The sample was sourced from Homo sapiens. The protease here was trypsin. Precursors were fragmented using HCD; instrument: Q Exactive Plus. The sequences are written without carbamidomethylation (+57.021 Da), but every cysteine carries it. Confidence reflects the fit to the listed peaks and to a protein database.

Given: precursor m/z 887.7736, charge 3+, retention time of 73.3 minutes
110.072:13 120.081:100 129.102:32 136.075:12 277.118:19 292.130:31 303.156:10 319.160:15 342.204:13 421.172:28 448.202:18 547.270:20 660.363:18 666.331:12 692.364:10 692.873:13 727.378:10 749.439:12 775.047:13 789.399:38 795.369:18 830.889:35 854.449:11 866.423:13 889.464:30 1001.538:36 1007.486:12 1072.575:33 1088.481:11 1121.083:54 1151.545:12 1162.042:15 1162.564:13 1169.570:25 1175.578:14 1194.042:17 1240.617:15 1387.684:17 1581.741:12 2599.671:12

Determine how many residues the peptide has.
The peptide is 25 residues long.

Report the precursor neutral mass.
That works out to 2660.299 Da: (m/z − 1.00728) × 3.

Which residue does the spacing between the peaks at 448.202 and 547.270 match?
Difference 99.068, in line with valine (V) (residue mass 99.068).

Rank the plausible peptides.
#1 SGFEPASLKEEVGEEAIVELVEN(+0.98)GK: 0.95

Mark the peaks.
imm(F) at 120.081, y1-18 at 129.102, int FE at 277.118, b3 at 292.130, y3 at 319.160, int IVE at 342.204, b4 at 421.172, y4 at 448.202, y5 at 547.270, y6 at 660.363, b13^2 at 666.331, y7 at 789.399, b15^2 at 795.369, b16^2 at 830.889, y9 at 1001.538, y10 at 1072.575, y21^2 at 1121.083, b11 at 1175.578, y13 at 1387.684

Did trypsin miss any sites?
No cut occurred after K9, so the count is 1.

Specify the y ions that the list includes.
y3, y4, y5, y6, y7, y9, y10, y13 and y21.

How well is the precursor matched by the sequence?
The m/z calculates to 887.7762, so the error is -3.0 ppm.

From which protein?
Myosin-9 (MYH9, P35579), residues 39 to 63.